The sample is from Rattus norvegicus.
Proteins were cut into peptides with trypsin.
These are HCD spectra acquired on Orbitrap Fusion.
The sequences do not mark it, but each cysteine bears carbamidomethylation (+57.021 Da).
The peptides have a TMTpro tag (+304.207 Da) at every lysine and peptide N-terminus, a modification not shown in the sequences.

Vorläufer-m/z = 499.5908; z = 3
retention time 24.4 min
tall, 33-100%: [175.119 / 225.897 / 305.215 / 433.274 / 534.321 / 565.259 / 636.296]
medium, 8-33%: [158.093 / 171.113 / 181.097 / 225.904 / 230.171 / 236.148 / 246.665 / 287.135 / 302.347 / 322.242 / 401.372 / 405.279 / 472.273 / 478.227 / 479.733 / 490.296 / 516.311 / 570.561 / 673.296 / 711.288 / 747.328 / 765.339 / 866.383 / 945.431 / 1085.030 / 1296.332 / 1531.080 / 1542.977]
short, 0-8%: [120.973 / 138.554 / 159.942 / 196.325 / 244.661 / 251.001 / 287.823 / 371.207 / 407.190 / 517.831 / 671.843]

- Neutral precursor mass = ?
  1495.751 Da, the result of (m/z minus 1.00728) times 3.

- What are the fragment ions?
  175.12 (y1), 478.23 (y4), 565.26 (y5), 636.30 (y6), 765.34 (y7), 866.38 (y8), 433.27 (b1), 534.32 (b2), 158.09 (y1-NH3), 287.14 (y2-NH3), 747.33 (y7-H2O), 945.43 (y9-H2O), 516.31 (b2-H2O), 405.28 (a1), 305.22 (whole tag)

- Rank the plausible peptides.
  {"QTPTEASSSER": "99%"}